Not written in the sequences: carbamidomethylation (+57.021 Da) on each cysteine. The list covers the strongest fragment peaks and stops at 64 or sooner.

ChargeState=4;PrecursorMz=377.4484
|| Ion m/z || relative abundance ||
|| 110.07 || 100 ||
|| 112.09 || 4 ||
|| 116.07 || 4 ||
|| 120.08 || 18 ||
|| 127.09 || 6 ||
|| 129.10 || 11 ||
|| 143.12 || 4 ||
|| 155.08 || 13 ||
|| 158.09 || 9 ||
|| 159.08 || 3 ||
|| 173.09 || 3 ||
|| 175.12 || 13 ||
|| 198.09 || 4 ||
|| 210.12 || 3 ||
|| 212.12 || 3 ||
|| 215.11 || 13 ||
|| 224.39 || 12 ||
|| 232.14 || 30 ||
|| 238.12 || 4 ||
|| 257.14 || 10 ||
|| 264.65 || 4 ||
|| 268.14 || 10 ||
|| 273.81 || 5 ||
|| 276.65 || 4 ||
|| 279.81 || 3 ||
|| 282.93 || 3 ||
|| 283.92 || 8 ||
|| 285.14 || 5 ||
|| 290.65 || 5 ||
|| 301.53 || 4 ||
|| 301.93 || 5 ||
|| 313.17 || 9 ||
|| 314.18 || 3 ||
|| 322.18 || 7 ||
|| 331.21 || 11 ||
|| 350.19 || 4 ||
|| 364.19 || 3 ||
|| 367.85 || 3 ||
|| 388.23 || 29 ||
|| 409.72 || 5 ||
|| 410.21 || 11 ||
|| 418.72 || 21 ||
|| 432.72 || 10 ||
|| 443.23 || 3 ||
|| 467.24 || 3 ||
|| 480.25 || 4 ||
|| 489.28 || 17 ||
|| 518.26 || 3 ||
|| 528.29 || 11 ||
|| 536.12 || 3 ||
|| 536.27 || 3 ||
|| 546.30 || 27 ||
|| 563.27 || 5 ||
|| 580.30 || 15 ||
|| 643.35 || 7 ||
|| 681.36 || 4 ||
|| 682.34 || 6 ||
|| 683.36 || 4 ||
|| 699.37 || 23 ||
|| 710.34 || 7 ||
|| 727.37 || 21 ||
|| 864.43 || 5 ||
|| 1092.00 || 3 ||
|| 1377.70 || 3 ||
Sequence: QRGTHFHPGTGVGR
P(correct): 0.99
PTMs: none; Elemental formula: C64H99N25O18; Monoisotopic mass: 1505.7600 Da; Explained intensity: 74%; Bond coverage: 10 of 13; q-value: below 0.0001; Protein match: Large ribosomal subunit protein bL27 (rpmA, A0ABY6I7Z9); Protein positions: 40-53; Species: Streptomyces peucetius; Residues the ladder does not order: Q1-T4
Ions assigned: H immonium (110.07) | y2 (232.14) | y4 (388.23) | y6 (546.30) | a6 (699.37) | b6 (727.37) | F immonium (120.08) | y5 (489.28) | b5 (580.30) | y1 (175.12) | internal-PG (155.08) | y2-NH3 (215.11) | y6-H2O (528.29) | y3 (331.21) | b7++ (432.72) | internal-HF-CO (257.14) | b2-NH3 (268.14) | y7-H2O++ (313.17) | y1-NH3 (158.09) | y7++ (322.18) | y7 (643.35) | b6-NH3 (710.34) | internal-PG-CO (127.09) | internal-HF (285.14) | b5-NH3 (563.27) | b5++ (290.65) | b7 (864.43) | R-NH3 immonium (112.09) | y6-H2O++ (264.65) | b4 (443.23) | y3-NH3 (314.18) | internal-GT (159.08)

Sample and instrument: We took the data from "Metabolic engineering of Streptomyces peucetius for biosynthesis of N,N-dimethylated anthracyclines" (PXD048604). Derived from Streptomyces peucetius subsp. caesius. The proteins underwent trypsin digestion. MS2 spectra: HCD, acquired on Q Exactive HF.